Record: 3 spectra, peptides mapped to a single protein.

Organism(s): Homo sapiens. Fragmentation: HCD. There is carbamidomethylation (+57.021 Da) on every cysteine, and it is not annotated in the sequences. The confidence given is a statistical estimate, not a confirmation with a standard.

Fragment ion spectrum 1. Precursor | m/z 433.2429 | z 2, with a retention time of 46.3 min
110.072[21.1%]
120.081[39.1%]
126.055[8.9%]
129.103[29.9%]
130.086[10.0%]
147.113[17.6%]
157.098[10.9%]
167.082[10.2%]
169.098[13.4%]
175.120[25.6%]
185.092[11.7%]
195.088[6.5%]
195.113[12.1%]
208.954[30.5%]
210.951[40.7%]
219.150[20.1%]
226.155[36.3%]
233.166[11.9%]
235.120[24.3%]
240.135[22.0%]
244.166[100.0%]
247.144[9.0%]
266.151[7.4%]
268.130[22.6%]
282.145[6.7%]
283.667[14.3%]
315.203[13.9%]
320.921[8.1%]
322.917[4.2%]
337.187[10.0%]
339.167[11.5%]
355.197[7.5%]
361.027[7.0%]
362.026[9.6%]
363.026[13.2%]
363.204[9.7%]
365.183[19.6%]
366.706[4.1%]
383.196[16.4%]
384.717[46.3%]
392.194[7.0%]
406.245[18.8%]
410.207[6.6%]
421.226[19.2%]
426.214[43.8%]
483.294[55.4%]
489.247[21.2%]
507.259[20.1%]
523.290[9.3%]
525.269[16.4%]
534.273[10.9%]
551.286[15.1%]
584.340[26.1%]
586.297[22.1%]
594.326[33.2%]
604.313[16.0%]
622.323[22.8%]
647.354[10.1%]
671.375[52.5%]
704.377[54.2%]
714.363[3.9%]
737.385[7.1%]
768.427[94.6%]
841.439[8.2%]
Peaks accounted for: y1 +K at 147.113 | y2 +P at 244.166 | y3 +A at 315.203 | y5 +PA at 483.294 | y6 +T at 584.340 | y7 +S at 671.375 | y8 +P at 768.427 | y8²⁺ at 384.717 | b2 +PP at 195.113 | b3 +S at 282.145 | b4 +T at 383.196 | b6 +PA at 551.286 | b7 +A at 622.323 | y1-H2O at 129.103 | y1-NH3 at 130.086 | y2-H2O at 226.155 | y6-H2O²⁺ at 283.667 | b4-H2O at 365.183 | b7-H2O at 604.313 | a4 at 355.197 | a6 at 523.290 | a7 at 594.326 | int. PS-CO at 157.098 | int. PS-H2O at 167.082 | int. PA at 169.098 | int. PS at 185.092 | int. PAA at 240.135 | int. PAAP at 337.187 | int. PSTPAA at 525.269
Shortlist:
#1 PPSTPAAPK (prob. 99%)

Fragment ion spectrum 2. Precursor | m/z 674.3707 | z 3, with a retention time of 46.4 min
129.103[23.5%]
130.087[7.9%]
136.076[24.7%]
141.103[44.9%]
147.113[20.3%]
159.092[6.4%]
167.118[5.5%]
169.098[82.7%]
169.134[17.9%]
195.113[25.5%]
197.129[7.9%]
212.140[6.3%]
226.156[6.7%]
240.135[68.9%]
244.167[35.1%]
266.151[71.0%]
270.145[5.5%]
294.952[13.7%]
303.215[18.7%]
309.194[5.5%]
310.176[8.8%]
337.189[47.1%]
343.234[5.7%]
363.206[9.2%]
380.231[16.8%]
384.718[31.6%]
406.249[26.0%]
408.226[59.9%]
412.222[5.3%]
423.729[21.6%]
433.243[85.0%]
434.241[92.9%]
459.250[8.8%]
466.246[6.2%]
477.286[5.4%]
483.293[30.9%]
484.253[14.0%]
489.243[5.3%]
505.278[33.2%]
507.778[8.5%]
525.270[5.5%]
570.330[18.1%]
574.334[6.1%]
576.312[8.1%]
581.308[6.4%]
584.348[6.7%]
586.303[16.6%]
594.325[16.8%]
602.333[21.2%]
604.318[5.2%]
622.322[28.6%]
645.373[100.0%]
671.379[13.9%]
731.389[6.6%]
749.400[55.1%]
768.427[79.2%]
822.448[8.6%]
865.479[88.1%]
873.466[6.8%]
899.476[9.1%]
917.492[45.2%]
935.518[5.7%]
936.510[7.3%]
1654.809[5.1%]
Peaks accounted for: y1 +K at 147.113 | y2 +P at 244.167 | y5 +PAA at 483.293 | y6 +T at 584.348 | y7 +S at 671.379 | y8 +P at 768.427 | y8²⁺ at 384.718 | y9 +P at 865.479 | y9²⁺ at 433.243 | y10 +A at 936.510 | b2 +PV at 197.129 | b4 +WT at 484.253 | b5 +P at 581.308 | b7 +PA at 749.400 | b9 +PA at 917.492 | y1-H2O at 129.103 | y1-NH3 at 130.087 | y2-H2O at 226.156 | b4-H2O at 466.246 | b7-H2O at 731.389 | b9-H2O at 899.476 | a2 at 169.134 | int. APA at 240.135 | int. PPA at 266.151 | int. TPA at 270.145 | int. PAPA at 337.189 | int. PPAP at 363.206 | int. PAPAA at 408.226 | int. PPAPA at 434.241 | int. PAPAPA at 505.278 | int. PSTPAA at 525.270 | immonium W at 159.092
Shortlist:
#1 PVWTPPAPAPAAPPSTPAAPK (prob. 99%)

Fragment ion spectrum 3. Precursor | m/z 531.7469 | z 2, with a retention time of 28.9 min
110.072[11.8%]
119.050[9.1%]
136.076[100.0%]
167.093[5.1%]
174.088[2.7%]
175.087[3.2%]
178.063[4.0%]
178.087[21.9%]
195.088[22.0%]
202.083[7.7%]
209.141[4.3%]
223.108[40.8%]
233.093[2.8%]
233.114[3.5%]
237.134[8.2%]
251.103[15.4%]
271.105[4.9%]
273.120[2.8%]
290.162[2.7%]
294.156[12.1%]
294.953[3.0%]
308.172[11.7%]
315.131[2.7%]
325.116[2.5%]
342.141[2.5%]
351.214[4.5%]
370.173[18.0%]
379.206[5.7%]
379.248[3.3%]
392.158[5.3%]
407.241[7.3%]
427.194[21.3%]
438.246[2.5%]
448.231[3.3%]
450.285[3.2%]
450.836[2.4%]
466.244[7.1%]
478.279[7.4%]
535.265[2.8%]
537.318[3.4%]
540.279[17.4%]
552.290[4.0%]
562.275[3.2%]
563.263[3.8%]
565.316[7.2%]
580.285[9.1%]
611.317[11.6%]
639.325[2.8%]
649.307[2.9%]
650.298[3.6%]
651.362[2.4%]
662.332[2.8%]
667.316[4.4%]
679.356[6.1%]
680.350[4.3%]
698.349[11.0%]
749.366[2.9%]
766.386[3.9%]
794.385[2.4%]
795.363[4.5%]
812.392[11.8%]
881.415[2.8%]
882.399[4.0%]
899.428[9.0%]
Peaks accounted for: y2 +VN[Deamidated] at 233.114 | y3 +H at 370.173 | y4 +G at 427.194 | y5 +L at 540.279 | y6 +A at 611.317 | y7 +S at 698.349 | y8 +N at 812.392 | y9 +S at 899.428 | b2 +YS at 251.103 | y8-H2O at 794.385 | y8-NH3 at 795.363 | y9-H2O at 881.415 | y9-NH3 at 882.399 | b2-H2O at 233.093 | a2 at 223.108 | int. GH-CO at 167.093 | int. SN-CO at 174.088 | int. GH at 195.088 | int. SN at 202.083 | int. HV-CO at 209.141 | int. HV at 237.134 | int. NSA at 273.120 | int. GHV at 294.156 | int. LGH at 308.172 | int. LGHV at 407.241 | immonium H at 110.072 | immonium Y at 136.076
Shortlist:
#1 YSNSALGHVN[Deamidated] (prob. 99%)

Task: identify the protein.
Reticulon-4 (RTN4, Q9NQC3).

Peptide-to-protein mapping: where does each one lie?
PVWTPPAPAPAAPPSTPAAPK (157-177), PPSTPAAPK (169-177), YSNSALGHVN (1091-1100).

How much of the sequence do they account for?
Covered residues: 31/1192 (3%).